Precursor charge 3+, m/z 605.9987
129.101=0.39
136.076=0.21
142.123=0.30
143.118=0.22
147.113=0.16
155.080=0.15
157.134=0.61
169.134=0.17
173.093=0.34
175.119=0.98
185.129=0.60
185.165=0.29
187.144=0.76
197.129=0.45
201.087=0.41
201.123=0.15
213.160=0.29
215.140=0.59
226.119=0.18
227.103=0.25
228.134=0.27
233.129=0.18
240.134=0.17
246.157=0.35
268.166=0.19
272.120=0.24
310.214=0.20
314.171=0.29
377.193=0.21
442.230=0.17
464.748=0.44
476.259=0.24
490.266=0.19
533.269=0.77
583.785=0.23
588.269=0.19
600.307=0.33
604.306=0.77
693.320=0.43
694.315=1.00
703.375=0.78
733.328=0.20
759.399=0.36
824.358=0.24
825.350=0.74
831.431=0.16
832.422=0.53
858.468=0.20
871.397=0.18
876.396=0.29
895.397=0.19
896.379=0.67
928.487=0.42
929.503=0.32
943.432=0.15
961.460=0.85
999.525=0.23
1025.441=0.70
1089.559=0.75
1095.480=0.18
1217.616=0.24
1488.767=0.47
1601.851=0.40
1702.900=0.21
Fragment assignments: 175.119 = y1, 961.460 = y9, 703.375 = y7, 533.269 = y5, 604.306 = y6, 187.144 = a2, 1089.559 = y10, 215.140 = b2, 832.422 = y8, 1488.767 = y14, 197.129 = b2-18, 201.087 = int(EA), 1601.851 = y15, 246.157 = y2, 173.093 = int(TA), 600.307 = y11-18^2+, 228.134 = int(VQ), 1217.616 = y11, 1702.900 = y16, 310.214 = b3-18
Best hit: LTLTAVQKEEVAGTEAR
Confidence: 0.99
Calculated mass: 1814.9738 Da
Mass error: +0.3 ppm
Share of listed intensity explained: 44%
Cleavages seen: 12 of 16
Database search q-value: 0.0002
From protein: Yqey-like protein (SRIMR7_17855, A0ABY3Z136)
Position in protein: 29-45
Species: Streptomyces rimosus
Stretches of unproven order: T4-V6, G13-E15

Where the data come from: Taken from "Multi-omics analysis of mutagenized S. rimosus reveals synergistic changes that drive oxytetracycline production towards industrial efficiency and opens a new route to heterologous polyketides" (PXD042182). The biological source of the sample is Streptomyces rimosus subsp. rimosus. Recorded for this sample: material: cells. Digestion of the proteins employed trypsin. Data acquired on Q Exactive HF. Where isotope peaks gave a fragment's charge, it was converted to its singly charged m/z.